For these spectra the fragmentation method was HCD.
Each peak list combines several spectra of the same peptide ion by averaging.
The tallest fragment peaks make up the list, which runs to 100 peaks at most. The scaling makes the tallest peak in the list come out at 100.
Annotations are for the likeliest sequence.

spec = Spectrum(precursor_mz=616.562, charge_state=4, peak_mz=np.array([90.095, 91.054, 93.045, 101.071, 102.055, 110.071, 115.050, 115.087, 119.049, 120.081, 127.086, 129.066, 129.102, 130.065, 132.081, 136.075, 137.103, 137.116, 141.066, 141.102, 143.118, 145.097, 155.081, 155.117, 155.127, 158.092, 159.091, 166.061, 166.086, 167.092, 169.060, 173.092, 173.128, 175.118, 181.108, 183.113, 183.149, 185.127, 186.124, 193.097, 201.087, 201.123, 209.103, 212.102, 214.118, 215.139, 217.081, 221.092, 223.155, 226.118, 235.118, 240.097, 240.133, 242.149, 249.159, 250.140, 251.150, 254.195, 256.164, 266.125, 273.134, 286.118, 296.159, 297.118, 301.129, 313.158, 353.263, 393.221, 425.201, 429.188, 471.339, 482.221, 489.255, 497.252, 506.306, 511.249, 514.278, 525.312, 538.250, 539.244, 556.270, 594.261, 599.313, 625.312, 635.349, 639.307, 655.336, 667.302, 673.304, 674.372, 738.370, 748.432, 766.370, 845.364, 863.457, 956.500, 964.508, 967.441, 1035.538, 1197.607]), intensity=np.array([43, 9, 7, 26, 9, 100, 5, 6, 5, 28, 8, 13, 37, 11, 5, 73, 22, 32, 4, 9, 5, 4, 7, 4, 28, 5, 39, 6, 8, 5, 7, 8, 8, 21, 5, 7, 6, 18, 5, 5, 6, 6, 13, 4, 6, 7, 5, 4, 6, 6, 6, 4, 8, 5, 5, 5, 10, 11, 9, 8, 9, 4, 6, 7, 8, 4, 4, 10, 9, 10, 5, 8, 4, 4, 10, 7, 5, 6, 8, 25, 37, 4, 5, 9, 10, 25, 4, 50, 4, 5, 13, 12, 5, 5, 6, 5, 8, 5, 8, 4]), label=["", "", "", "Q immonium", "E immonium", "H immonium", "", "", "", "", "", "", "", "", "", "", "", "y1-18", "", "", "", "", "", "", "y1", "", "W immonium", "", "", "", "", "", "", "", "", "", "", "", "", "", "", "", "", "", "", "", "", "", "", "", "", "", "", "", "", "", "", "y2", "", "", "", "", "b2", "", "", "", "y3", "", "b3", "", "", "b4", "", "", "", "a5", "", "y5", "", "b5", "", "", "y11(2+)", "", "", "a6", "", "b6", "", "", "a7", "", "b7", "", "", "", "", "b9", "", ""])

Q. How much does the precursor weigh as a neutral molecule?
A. The m/z less the proton mass (1.00728), all multiplied by 4, is 2462.219 Da.

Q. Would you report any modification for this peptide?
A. Yes (a heavy SILAC label on R1 and a heavy SILAC label on K22).

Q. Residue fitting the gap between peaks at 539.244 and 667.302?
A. The gap equals 128.058 and corresponds to glutamine (Q), which has a residue mass of 128.059.

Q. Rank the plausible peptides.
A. {"R[+10.0083]EEGGQVSNWLHNHANVGDVVK[+8.0142]": 0.99}

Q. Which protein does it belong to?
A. Flavohemoprotein (hmp, P24232), residues 223 to 244.

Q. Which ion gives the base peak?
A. Assignment for m/z 110.071: H immonium, i.e. the immonium ion of histidine.

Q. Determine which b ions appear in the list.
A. b2, b3, b4, b5, b6, b7 and b9.

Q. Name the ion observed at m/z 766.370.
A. mz=766.370; ion=b7; description=the first 7 residues (REEGGQV), charge 1+